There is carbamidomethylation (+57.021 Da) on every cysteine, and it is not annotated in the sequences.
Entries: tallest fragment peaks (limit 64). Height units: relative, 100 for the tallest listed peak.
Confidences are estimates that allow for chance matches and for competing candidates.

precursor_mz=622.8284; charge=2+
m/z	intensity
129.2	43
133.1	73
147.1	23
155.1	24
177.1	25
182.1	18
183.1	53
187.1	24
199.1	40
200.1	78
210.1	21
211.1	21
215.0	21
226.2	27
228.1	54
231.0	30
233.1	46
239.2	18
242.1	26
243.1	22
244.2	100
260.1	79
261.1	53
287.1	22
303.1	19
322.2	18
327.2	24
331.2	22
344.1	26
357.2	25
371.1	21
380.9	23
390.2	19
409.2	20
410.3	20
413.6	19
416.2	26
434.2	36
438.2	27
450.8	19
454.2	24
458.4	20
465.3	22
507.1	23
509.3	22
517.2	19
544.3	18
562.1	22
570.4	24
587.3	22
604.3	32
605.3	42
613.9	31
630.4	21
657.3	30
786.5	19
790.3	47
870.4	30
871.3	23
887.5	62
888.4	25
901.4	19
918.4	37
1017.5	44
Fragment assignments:
147.1 y1
244.2 y2
357.2 y3
517.2 y4
630.4 y5
790.3 y6
918.4 y7
1017.5 y8
509.3 y8^2
228.1 b2
327.2 b3
129.2 y1-H2O
226.2 y2-H2O
901.4 y7-NH3
210.1 b2-H2O
211.1 b2-NH3
438.2 b4-NH3
870.4 b7-H2O
200.1 a2
587.3 a5
613.9 precursor-H2O^2
Candidate: QVVQCLCIPK [0.99]
PTMs: only the fixed ones | Calculated mass: 1243.6417 Da | Share of listed intensity explained: 37% | Bonds covered: 8 of 9 | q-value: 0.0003 | Taxon: Solanum lycopersicum | Neutral mass: 1243.642 Da | Stretches of unproven order: Q1-V2

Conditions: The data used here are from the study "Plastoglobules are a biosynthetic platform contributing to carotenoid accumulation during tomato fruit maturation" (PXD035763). Taxonomy: Solanum lycopersicum. Experimental condition: strain: Micro-Tom; material: fruit plastoglobules. The peptides result from digestion with trypsin. Instrument used: Orbitrap Exploris 480. Fragment m/z values are accurate only to about 0.5.